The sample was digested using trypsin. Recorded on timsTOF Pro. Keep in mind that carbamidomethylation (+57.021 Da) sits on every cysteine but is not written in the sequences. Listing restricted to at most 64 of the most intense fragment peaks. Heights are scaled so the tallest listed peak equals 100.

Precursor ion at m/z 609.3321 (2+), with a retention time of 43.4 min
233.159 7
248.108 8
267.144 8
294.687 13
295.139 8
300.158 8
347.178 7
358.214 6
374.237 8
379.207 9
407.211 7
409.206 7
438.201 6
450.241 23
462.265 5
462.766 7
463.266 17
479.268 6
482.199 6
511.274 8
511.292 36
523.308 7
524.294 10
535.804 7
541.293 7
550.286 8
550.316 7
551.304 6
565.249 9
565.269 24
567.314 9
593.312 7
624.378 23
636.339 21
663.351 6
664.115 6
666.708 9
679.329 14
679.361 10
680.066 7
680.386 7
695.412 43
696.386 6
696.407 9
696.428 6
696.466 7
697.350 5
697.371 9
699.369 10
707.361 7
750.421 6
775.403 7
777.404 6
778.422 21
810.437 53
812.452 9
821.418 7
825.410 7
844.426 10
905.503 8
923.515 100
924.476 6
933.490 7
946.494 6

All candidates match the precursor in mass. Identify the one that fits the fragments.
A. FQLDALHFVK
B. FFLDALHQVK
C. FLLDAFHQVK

Choice B (FFLDALHQVK).

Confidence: confident, 99%
Labelled peaks: y3 374.237, y4 511.292, y5 624.378, y6 695.412, y7 810.437, y8 923.515, y8 2+ 462.265, y9 2+ 535.804, b2 295.139, b6 707.361, b7 844.426, y8-H2O 905.503, a2 267.144, LHQ internal 379.207, ALHQ internal 450.241